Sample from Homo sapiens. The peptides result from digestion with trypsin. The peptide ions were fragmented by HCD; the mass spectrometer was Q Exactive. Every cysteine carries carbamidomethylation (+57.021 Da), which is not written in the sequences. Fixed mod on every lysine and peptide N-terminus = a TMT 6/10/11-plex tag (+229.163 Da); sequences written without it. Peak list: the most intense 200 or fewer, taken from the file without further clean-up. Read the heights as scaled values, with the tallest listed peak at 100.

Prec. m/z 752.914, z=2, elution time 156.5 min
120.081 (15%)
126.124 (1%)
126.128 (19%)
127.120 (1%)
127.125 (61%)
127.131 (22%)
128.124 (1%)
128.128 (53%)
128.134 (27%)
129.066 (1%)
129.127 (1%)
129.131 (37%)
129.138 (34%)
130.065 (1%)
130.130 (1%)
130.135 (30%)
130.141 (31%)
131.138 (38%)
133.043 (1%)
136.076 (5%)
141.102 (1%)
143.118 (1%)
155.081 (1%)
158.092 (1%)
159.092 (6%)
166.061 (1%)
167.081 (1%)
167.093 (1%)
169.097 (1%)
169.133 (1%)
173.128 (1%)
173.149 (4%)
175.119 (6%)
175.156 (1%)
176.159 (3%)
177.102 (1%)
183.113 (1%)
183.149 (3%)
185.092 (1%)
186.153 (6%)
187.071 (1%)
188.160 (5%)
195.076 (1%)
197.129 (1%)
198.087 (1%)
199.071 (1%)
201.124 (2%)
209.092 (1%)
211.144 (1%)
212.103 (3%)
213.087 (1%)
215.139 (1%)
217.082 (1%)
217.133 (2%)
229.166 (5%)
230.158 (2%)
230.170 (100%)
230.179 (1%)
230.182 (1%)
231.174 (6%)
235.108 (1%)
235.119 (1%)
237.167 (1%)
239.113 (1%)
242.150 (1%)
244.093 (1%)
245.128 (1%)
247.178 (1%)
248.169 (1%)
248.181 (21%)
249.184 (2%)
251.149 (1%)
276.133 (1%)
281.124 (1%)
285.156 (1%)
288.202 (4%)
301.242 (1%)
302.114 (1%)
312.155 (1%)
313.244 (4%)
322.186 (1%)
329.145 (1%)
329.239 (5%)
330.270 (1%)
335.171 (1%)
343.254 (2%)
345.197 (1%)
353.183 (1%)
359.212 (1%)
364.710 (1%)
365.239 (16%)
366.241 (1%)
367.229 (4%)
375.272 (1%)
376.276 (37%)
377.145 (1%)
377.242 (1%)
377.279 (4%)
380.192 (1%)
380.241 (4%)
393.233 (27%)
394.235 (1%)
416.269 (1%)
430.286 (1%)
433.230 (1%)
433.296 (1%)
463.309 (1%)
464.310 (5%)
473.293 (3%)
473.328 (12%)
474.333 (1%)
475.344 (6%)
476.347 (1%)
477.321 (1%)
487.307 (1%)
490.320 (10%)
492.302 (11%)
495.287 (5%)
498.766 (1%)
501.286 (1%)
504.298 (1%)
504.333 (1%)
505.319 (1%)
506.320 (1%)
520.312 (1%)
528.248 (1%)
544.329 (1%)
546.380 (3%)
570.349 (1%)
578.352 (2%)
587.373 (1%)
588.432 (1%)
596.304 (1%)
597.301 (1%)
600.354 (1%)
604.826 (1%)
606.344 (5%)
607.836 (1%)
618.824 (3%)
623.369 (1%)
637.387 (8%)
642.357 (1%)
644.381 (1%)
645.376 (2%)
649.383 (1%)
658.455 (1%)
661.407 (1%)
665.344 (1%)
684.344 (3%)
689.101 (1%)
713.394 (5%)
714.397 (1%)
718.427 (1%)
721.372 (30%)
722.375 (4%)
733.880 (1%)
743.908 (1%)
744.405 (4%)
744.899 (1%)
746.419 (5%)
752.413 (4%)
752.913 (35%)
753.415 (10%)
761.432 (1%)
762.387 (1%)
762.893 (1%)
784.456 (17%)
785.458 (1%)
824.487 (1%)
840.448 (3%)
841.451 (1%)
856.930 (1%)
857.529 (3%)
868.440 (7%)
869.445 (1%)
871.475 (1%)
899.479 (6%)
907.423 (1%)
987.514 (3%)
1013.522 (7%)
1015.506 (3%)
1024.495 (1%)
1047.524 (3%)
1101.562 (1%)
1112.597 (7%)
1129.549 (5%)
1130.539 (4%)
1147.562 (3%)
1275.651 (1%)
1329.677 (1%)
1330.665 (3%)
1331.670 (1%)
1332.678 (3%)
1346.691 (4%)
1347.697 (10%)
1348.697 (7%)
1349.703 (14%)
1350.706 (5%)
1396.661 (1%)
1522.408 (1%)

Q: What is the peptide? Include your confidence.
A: YVNDFFNK, 0.99

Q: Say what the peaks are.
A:
mz,ion
120.081,imm(F)
126.124,reporter
126.128,reporter
127.120,reporter
127.125,reporter
127.131,reporter
128.124,reporter
128.128,reporter
128.134,reporter
129.127,reporter
129.131,reporter
129.138,reporter
130.130,reporter
130.135,reporter
130.141,reporter
131.138,reporter
136.076,imm(Y)
230.170,intact tag
231.174,intact tag M+1
329.145,int(VND)
365.239,a1
366.241,a1 M+1
376.276,y1
377.145,int(NDF)
377.279,y1 M+1
393.233,b1
394.235,b1 M+1
464.310,a2
473.293,y2-NH3
490.320,y2
492.302,b2
578.352,a3
606.344,b3
637.387,y3
721.372,b4
722.375,b4 M+1
743.908,p-H2O^2
744.405,p-NH3^2
752.913,p^2
753.415,p^2 M+1
784.456,y4
785.458,y4 M+1
840.448,a5
841.451,a5 M+1
868.440,b5
869.445,b5 M+1
899.479,y5
987.514,a6
1013.522,y6
1015.506,b6
1101.562,a7
1112.597,y7
1129.549,b7

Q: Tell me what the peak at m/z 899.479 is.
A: m/z 899.479 corresponds to y5, i.e. the last 5 residues (DFFNK), charge 1+.

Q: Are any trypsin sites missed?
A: No, none.